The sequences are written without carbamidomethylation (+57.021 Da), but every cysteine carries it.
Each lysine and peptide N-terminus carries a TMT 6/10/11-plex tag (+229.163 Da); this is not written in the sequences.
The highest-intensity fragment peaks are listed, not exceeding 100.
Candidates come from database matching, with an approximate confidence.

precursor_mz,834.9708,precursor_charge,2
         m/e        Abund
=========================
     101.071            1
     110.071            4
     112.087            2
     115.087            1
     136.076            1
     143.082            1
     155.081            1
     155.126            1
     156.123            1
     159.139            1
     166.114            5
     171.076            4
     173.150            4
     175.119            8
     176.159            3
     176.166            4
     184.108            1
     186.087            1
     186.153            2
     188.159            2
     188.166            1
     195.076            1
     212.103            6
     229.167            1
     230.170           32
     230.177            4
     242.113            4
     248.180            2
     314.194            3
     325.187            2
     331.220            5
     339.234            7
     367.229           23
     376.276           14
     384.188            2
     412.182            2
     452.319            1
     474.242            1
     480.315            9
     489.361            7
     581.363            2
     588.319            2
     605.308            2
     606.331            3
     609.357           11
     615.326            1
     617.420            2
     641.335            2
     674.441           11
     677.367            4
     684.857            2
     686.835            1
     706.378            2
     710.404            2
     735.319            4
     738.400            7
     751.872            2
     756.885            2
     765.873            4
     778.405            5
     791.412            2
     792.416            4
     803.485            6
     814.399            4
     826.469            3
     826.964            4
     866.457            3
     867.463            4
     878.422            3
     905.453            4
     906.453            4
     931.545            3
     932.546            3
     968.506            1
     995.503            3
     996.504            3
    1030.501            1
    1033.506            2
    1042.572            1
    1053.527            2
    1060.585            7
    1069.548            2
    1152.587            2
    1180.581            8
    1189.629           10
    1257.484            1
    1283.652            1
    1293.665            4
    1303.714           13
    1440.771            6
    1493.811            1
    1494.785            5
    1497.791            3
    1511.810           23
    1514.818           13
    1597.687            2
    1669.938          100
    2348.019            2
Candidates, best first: {"HLEEQEGQLK": "99%"}
Modifications: only the fixed ones; Formula: C67[13C]8H123N17[15N]2O23; Calculated monoisotopic mass: 1667.9248 Da; Intensity explained: 37%; Bond coverage: 9 of 9; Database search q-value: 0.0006
Peak annotations:
230.17: tag ion
367.23: b1
376.28: y1
674.44: y4
609.36: b3
1189.63: y8
480.32: b2
1180.58: b8
738.40: b4
1060.59: y7
489.36: y2
339.23: a1
803.49: y5
1293.67: b9
110.07: immonium H
996.50: b6 iso1
995.50: b6
932.55: y6 iso1
931.55: y6
866.46: b5
581.36: a3
710.40: a4
1152.59: a8
617.42: y3
1042.57: y7-18
101.07: immonium Q
452.32: a2

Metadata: Sample organism: Homo sapiens. Recorded for this sample: material: esophageal biopsy; multiplexed: Barrett's esophagus, paired adjacent normal and non-Barrett's control biopsies. Protein cleavage by trypsin. Acquisition was done on Q Exactive HF-X. Processing: isotope clusters collapsed and converted to charge 1; other peaks left as measured.